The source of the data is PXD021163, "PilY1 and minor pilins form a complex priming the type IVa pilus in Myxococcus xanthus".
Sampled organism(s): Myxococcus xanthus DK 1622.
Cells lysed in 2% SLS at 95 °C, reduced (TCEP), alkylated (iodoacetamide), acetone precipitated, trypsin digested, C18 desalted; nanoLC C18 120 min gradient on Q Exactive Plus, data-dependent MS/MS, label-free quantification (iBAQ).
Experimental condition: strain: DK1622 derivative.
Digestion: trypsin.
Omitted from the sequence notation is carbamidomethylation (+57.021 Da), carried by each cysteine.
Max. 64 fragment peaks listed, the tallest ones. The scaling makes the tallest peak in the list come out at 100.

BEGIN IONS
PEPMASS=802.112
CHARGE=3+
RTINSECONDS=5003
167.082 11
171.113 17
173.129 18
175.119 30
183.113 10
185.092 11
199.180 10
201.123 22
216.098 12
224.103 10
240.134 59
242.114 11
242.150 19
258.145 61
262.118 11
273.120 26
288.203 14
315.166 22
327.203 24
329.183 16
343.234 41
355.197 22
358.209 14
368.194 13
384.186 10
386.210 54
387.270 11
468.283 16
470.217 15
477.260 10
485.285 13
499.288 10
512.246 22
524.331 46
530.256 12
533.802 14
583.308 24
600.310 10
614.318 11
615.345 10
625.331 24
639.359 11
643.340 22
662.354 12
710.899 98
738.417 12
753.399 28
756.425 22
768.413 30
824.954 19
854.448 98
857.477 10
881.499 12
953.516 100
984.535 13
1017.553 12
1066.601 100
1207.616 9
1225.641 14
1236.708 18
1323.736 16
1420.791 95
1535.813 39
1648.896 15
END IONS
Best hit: ISGLGSGAIIDPSGIIVTNDHVIR
Certainty: 0.99
Modified residues: none
Theoretical neutral mass: 2403.3122 Da
Backbone bonds with an ion: 19 of 23
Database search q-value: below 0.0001
Protein match: Peptidase, S1C (Protease Do) subfamily (MXAN_4433, Q1D419)
Residues: 79-102
Precursor neutral mass: 2403.314 Da
Order not fixed by the main ion series: I1-S2, G5-A8
Fragment annotation:
| m/z | ion |
|---|---|
| 167.08 | int(PS-18) |
| 171.11 | int(GL) |
| 173.13 | a2 |
| 175.12 | y1 |
| 183.11 | b2-18 |
| 185.09 | int(PS) |
| 201.12 | b2 |
| 216.10 | int(TN) |
| 224.10 | int(PSG-18) |
| 240.13 | b3-18 |
| 242.11 | int(PSG) |
| 242.15 | int(GAI) |
| 258.15 | b3 |
| 273.12 | int(GSGA) |
| 288.20 | y2 |
| 315.17 | int(VTN) |
| 329.18 | int(SGAI) |
| 355.20 | int(PSGI) |
| 368.19 | y6-18(2+) |
| 387.27 | y3 |
| 468.28 | int(PSGII) |
| 477.26 | y8(2+) |
| 524.33 | y4 |
| 533.80 | y9(2+) |
| 615.35 | a8 |
| 625.33 | b8-18 |
| 639.36 | y5 |
| 643.34 | b8 |
| 710.90 | y13(2+) |
| 738.42 | b9-18 |
| 753.40 | y6 |
| 756.43 | b9 |
| 768.41 | y14(2+) |
| 824.95 | y15(2+) |
| 854.45 | y7 |
| 881.50 | y16(2+) |
| 953.52 | y8 |
| 984.54 | b11 |
| 1017.55 | y20(2+) |
| 1066.60 | y9 |
| 1225.64 | b14 |
| 1236.71 | y11 |
| 1323.74 | y12 |
| 1420.79 | y13 |
| 1535.81 | y14 |
| 1648.90 | y15 |